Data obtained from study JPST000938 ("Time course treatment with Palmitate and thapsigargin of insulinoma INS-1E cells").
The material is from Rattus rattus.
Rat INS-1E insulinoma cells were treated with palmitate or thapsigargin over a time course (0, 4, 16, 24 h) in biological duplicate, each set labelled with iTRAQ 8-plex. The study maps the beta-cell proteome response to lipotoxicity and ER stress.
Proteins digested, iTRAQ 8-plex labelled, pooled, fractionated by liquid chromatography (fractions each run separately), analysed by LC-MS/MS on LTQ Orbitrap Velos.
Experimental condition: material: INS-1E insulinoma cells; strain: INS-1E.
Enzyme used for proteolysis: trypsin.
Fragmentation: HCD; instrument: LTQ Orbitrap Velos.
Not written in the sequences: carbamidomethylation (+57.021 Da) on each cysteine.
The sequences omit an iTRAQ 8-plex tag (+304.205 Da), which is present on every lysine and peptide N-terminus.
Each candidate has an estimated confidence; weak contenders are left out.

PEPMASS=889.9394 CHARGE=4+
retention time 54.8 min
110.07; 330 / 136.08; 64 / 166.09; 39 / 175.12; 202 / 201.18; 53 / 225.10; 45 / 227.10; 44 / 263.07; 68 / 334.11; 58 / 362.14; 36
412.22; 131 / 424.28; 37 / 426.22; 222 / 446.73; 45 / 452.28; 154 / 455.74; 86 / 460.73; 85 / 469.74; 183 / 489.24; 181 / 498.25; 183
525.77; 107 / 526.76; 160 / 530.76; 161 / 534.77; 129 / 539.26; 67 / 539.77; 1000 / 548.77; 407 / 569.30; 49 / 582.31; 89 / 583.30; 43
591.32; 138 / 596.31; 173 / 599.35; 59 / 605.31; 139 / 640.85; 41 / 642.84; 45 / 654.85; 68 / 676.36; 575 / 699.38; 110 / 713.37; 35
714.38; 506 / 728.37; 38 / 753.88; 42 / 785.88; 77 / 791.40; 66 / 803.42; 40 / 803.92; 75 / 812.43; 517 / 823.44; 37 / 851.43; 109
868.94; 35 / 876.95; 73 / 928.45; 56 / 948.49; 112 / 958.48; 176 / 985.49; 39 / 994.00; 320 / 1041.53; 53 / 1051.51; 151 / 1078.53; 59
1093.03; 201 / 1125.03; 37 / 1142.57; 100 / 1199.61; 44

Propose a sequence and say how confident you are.
FFDHSGTLVM[+15.9949]DAYEPEISRLHDSLATER
Certainty: 0.99
Other possibilities: none found

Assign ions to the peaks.
539.77 b7-H2O++; 676.36 y6; 812.43 y14++; 714.38 b3; 548.77 b7++; 110.07 Imm-H; 994.00 y17++; 426.22 b4++; 175.12 y1; 1093.03 y19-CH4SO++; 469.74 b5++; 498.25 b6++; 489.24 b6-H2O++; 958.48 y16++; 596.31 b8-H2O++; 452.28 b1; 1051.51 y18++; 605.31 b8++; 699.38 y12++; 851.43 b4; 460.73 b5-H2O++; 785.88 b11++; 803.92 y14-NH3++; 876.95 y15++; 263.07 internal M[+15.9949]D; 654.85 b9++; 791.40 y7; 136.08 Imm-Y; 599.35 b2; 1078.53 b7-H2O; 334.11 internal M[+15.9949]DA; 928.45 y8; 1041.53 y9; 642.84 y11++; 225.10 internal HS; 227.10 internal EP; 803.42 y14-H2O++; 985.49 y17-NH3++; 728.37 b10++; 424.28 a1; 823.44 a4; 1125.03 y19++; 362.14 internal VM[+15.9949]D

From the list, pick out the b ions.
b1, b2, b3, b4, b5, b6, b7, b8, b9, b10 and b11.

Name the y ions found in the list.
y1, y6, y7, y8, y9, y11, y12, y14, y15, y16, y17, y18 and y19.